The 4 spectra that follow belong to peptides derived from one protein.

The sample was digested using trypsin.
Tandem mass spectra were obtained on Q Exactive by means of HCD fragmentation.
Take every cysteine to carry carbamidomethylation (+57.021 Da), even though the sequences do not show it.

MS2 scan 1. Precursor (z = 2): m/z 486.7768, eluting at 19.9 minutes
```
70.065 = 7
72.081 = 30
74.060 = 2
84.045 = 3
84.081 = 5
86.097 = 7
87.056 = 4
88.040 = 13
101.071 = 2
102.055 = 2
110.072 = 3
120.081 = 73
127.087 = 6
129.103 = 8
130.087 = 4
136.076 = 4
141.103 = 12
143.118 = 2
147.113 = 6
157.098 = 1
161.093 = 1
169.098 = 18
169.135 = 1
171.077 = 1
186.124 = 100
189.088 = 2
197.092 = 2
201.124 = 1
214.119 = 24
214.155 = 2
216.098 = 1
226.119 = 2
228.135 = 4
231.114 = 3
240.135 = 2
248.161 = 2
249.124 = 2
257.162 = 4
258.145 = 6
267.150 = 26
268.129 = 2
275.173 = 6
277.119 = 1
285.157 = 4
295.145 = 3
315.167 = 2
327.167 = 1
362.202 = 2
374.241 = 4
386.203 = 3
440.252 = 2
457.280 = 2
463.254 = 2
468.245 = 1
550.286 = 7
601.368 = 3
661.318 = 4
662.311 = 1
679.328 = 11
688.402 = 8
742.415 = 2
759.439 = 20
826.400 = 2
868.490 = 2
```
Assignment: NVASLNVQK
P(correct): 0.99
Other possibilities: none
Fragment matches:
  72.081 V immonium
  84.045 Q-NH3 immonium
  84.081 K-NH3 immonium
  86.097 L/I immonium
  87.056 a1
  101.071 Q immonium
  129.103 y1-H2O
  130.087 y1-NH3
  147.113 y1
  186.124 a2
  197.092 b2-NH3
  201.124 int SL
  214.119 b2
  228.135 int LN
  257.162 a3
  258.145 y2-NH3
  268.129 b3-NH3
  275.173 y2
  285.157 b3
  315.167 int SLN
  374.241 y3
  386.203 int ASLN
  468.245 b5-NH3
  601.368 y5
  688.402 y6
  742.415 y7-NH3
  759.439 y7

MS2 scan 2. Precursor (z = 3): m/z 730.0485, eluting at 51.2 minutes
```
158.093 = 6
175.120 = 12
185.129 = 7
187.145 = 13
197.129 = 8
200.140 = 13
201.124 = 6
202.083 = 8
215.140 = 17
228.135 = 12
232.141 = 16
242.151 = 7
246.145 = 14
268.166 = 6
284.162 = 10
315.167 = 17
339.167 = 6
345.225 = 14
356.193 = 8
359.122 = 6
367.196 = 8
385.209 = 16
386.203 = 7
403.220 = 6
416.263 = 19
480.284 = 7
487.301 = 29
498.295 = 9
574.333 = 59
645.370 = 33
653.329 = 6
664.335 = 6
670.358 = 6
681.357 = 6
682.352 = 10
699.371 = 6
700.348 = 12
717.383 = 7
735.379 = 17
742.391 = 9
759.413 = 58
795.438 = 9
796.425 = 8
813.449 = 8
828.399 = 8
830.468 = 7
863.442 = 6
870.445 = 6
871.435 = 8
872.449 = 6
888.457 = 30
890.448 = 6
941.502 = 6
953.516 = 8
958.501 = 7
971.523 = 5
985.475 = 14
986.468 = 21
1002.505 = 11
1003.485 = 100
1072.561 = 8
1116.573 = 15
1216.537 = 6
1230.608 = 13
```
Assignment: LTSTISNLQNIN(+0.98)ENASAALGR
P(correct): 0.98
Other possibilities: none
Fragment matches:
  158.093 y1-NH3
  175.120 y1
  185.129 int AL
  187.145 a2
  197.129 b2-H2O
  200.140 int NL-CO
  201.124 int IS
  202.083 int SN
  215.140 b2
  228.135 int NL
  232.141 y2
  242.151 int LQ
  284.162 b3-H2O
  315.167 int ISN
  345.225 y3
  356.193 int NLQ
  359.122 int N(+0.98)EN
  385.209 b4-H2O
  403.220 b4
  416.263 y4
  487.301 y5
  498.295 b5-H2O
  574.333 y6
  645.370 y7
  699.371 b7-H2O
  700.348 b7-NH3
  717.383 b7
  742.391 y8-NH3
  759.413 y8
  828.399 y16-NH3^2
  830.468 b8
  870.445 y9-H2O
  871.435 y9-NH3
  888.457 y9
  941.502 b9-NH3
  985.475 y10-H2O
  1003.485 y10
  1072.561 b10
  1116.573 y11
  1230.608 y12

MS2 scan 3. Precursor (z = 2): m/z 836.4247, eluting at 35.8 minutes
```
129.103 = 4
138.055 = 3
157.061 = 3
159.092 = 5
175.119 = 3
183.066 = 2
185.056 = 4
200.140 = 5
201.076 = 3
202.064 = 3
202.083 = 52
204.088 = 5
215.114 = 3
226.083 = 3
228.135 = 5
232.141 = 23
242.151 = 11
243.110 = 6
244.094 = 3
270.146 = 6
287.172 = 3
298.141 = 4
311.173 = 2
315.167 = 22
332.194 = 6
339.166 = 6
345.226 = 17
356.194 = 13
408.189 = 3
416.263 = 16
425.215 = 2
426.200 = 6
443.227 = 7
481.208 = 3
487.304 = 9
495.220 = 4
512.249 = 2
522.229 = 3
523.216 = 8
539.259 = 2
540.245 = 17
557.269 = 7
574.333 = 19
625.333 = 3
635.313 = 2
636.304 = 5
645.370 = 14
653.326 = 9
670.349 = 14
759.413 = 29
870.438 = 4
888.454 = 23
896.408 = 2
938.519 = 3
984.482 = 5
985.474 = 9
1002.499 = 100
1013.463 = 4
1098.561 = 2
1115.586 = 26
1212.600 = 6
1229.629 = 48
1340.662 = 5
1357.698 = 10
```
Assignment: SNLQNINENASAALGR
P(correct): 0.99
Other possibilities: none
Fragment matches:
  175.119 y1
  185.056 b2-NH3
  200.140 int NL-CO
  202.083 b2
  215.114 y2-NH3
  226.083 int NE-H2O
  228.135 int NL
  232.141 y2
  242.151 int LQ
  243.110 int QN
  244.094 int NE
  287.172 a3
  298.141 b3-NH3
  315.167 b3
  345.226 y3
  356.194 int NLQ
  416.263 y4
  425.215 b4-H2O
  426.200 b4-NH3
  443.227 b4
  487.304 y5
  539.259 b5-H2O
  540.245 b5-NH3
  557.269 b5
  574.333 y6
  645.370 y7
  653.326 b6-NH3
  670.349 b6
  759.413 y8
  870.438 y9-H2O
  888.454 y9
  896.408 b8-NH3
  984.482 y10-H2O
  985.474 y10-NH3
  1002.499 y10
  1098.561 y11-NH3
  1115.586 y11
  1212.600 y12-NH3
  1229.629 y12
  1340.662 y13-NH3
  1357.698 y13

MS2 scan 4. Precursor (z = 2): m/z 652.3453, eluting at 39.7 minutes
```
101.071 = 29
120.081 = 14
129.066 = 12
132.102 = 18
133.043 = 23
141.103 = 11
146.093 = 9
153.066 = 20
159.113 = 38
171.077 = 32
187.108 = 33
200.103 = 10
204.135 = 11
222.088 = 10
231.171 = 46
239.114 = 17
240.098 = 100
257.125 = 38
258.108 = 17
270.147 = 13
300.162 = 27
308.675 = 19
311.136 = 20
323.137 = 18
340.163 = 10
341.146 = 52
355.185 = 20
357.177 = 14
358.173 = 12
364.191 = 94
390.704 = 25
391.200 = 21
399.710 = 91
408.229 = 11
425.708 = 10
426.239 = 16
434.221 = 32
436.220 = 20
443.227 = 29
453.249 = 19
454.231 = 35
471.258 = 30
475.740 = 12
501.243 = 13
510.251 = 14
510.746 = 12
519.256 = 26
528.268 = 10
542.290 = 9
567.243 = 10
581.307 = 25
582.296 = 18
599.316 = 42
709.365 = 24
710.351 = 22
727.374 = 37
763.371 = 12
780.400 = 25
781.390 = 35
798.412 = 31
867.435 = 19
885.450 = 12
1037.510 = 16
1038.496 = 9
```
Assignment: QQTLQQASTSVL
P(correct): 0.99
Other possibilities: none
Fragment matches:
  101.071 a1
  132.102 y1
  159.113 int SV-CO
  187.108 int SV
  200.103 int QA
  231.171 y2
  239.114 b2-H2O
  240.098 b2-NH3
  257.125 b2
  340.163 b3-H2O
  341.146 b3-NH3
  358.173 b3
  453.249 b4-H2O
  454.231 b4-NH3
  471.258 b4
  581.307 b5-H2O
  582.296 b5-NH3
  599.316 b5
  709.365 b6-H2O
  710.351 b6-NH3
  727.374 b6
  780.400 b7-H2O
  781.390 b7-NH3
  798.412 b7
  867.435 b8-H2O
  885.450 b8

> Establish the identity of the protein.
Flagellin (fliC, Q884Y7, Pseudomonas syringae).

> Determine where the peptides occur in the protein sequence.
NVASLNVQK (8-16), LTSTISNLQNINENASAALGR (220-240), SNLQNINENASAALGR (225-240), QQTLQQASTSVL (256-267).

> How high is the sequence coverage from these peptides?
Coverage 15% (42/282 residues).